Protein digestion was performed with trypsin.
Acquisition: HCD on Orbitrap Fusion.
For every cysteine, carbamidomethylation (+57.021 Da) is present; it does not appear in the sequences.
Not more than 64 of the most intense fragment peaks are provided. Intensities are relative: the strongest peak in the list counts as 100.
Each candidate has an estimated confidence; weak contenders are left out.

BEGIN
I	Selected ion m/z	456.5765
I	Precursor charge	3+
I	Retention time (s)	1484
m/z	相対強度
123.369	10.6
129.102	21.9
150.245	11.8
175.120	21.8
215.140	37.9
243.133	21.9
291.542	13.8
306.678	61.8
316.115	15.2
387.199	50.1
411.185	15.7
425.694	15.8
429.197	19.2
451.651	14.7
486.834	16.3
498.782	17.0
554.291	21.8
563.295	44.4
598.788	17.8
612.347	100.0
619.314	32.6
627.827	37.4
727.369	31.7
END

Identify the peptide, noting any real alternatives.
  IEEGLVDPKPDR: very high, 99%

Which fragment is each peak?
175.12 (y1), 215.14 (a2), 243.13 (b2), 306.68 (y5^2), 316.12 (int(EEG)), 387.20 (y3), 411.19 (b4-H2O), 429.20 (b4), 498.78 (y9^2), 554.29 (y10-H2O^2), 563.30 (y10^2), 612.35 (y5), 619.31 (y11-NH3^2), 627.83 (y11^2), 727.37 (y6)

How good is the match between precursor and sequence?
Compared with the calculated m/z (456.5770), the error amounts to -1.1 ppm.

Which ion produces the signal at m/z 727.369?
That's y6 at m/z 727.369, in other words the last 6 residues (DPKPDR), charge 1+.